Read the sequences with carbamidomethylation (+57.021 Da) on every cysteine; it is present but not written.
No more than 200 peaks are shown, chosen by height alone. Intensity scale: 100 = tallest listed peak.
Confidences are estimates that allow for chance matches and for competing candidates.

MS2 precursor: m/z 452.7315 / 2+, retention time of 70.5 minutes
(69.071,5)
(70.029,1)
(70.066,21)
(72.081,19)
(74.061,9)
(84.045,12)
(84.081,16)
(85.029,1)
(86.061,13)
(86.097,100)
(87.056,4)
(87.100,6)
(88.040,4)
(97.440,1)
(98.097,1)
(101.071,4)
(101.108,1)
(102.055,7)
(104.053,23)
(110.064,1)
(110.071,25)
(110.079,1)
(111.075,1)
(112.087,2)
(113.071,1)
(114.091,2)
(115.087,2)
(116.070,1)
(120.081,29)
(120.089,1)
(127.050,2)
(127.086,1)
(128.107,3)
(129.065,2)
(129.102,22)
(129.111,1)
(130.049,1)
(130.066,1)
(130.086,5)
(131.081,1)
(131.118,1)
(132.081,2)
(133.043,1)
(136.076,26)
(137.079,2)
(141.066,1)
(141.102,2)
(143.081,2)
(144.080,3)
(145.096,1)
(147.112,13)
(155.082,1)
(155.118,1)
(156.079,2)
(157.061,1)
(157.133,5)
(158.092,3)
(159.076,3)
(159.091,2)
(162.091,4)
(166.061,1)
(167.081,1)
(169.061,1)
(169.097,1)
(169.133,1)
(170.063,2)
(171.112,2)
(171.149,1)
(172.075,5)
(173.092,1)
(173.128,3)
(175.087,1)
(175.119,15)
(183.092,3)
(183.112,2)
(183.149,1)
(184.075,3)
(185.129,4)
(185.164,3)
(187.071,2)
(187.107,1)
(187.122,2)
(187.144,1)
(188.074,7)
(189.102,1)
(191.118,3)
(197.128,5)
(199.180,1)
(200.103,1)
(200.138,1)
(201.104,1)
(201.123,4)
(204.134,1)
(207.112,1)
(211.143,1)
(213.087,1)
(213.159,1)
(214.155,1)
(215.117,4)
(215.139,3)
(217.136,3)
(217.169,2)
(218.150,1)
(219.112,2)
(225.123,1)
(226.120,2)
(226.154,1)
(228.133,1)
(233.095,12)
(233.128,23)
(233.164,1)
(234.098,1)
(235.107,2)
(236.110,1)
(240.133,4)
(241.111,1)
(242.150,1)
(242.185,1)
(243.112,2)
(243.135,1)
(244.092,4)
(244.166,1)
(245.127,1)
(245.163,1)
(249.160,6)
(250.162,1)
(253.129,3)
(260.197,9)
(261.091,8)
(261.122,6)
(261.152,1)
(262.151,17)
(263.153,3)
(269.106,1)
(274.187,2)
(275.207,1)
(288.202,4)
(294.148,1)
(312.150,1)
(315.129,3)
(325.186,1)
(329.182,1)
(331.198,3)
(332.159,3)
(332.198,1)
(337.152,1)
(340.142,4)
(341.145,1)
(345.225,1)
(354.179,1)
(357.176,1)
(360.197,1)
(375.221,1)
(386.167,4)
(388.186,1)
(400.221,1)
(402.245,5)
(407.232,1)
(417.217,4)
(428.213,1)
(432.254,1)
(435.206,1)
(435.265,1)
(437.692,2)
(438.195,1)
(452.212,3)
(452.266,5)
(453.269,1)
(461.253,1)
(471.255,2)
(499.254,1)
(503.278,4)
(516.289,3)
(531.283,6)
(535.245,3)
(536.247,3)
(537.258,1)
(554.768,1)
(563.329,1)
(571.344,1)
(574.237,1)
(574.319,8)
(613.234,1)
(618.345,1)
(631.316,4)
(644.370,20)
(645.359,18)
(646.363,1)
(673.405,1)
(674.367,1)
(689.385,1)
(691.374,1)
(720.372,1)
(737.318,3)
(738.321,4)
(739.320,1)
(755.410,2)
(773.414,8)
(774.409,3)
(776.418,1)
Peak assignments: 175.119 y1, 288.202 y2, 402.245 y3, 531.283 y4, 644.370 y5, 773.414 y6, 261.091 b2, 158.092 y1-NH3, 755.410 y6-H2O, 233.095 a2, 357.176 internal LEN, 84.045 imm E-H2O, 86.097 imm L/I, 87.056 imm N, 102.055 imm E, 104.053 imm M, 112.087 imm R-NH3, 87.100 imm L/I 13C, 234.098 a2 13C
Likeliest peptide: MELENIR, probability 99%
Elemental formula: C37H65N11O13S | Monoisotopic mass: 903.4484 Da | Mass error: +0.0 ppm | Explained intensity: 29% | Bonds covered: 6 of 6 | Source protein: Cytohesin-2 (Cyth2, P63034) | Location: 17-23 | Species: Mus musculus | Stretches of unproven order: none

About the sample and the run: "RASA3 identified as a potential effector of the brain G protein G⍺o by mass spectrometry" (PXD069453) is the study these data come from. Sample species: Mus musculus. Recorded for this sample: material: whole brain lysate immunoprecipitate; treatment: anti-Gαo IP, GDP; dose: 100 µM nucleotide; extract: gel plug in-gel tryptic digest. Digestion of the proteins employed trypsin. Which instrument? Q Exactive Plus.